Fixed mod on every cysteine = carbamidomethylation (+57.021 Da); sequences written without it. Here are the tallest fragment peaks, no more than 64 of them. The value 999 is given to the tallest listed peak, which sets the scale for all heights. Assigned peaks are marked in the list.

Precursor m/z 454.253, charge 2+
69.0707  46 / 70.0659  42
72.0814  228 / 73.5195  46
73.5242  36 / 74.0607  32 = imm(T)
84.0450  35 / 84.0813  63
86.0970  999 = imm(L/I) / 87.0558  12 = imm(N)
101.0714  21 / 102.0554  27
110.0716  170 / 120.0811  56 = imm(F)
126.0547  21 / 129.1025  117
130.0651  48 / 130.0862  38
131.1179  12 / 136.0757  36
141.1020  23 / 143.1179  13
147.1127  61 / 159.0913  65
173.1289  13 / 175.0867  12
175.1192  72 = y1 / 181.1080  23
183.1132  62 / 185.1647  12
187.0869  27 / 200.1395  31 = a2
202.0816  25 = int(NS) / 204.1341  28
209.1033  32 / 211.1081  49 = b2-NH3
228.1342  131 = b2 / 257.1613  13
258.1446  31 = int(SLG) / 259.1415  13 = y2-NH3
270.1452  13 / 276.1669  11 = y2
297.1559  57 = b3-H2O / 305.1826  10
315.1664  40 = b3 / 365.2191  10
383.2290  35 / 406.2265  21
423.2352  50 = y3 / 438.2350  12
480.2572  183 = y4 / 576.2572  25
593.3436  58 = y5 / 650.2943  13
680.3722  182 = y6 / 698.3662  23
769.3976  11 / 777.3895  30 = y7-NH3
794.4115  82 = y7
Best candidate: INSLGFTR
Confidence: 99%
Other contenders: n/a
Modified residues: none
Explained intensity: 58%
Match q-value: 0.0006
Taxon: Nematostella vectensis
Observed mass: 906.491 Da
Residues whose order the peaks leave open: none

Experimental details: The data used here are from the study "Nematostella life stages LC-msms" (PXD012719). organism=Nematostella vectensis. Proteins were digested with trypsin. The mass spectrometer used was Q Exactive, with HCD as the fragmentation method.